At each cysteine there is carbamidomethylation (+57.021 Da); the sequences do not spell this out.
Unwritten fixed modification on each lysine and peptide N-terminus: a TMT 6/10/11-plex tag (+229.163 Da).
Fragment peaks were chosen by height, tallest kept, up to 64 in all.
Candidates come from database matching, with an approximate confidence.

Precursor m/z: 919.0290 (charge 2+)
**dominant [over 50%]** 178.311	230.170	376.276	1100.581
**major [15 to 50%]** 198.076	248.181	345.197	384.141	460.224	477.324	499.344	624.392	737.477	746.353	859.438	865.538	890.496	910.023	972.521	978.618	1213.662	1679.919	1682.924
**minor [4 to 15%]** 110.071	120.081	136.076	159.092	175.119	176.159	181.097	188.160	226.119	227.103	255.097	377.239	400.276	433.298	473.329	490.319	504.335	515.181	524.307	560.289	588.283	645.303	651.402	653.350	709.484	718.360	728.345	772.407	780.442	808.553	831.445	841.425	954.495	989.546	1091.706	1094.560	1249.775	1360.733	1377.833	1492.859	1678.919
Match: DDQGTLLQIFTK [confident, 99%]
Formula: C77[13C]8H139N17[15N]2O25 | Mass error: +2.0 ppm | Intensity explained: 61% | Bonds covered: 11 of 11 | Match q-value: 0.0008 | Measured neutral mass: 1836.043 Da | Residues whose order the peaks leave open: none
Fragment annotation: 120.081 -> immonium F, 230.170 -> cleaved tag, 345.197 -> b1, 376.276 -> y1, 460.224 -> b2, 477.324 -> y2, 560.289 -> a3, 588.283 -> b3, 624.392 -> y3, 645.303 -> b4, 718.360 -> a5, 728.345 -> b5-H2O, 737.477 -> y4, 746.353 -> b5, 831.445 -> a6, 841.425 -> b6-H2O, 859.438 -> b6, 865.538 -> y5, 910.023 -> prec-H2O^2+, 972.521 -> b7, 978.618 -> y6, 1091.706 -> y7, 1100.581 -> b8, 1213.662 -> b9, 1249.775 -> y9, 1360.733 -> b10, 1377.833 -> y10, 1492.859 -> y11

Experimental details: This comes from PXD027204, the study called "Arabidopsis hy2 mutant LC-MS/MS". organism=Arabidopsis thaliana. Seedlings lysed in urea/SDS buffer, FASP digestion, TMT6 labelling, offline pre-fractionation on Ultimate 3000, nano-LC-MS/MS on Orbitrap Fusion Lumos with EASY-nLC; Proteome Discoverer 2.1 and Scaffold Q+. Conditions of this sample: strain: Col-4; material: seedlings; genotype: wild type; medium: half-strength Murashige and Skoog, 1% sucrose, agar; fraction: 5. Digestion of the proteins employed trypsin. Acquisition details: instrument Orbitrap Fusion Lumos, fragmentation HCD.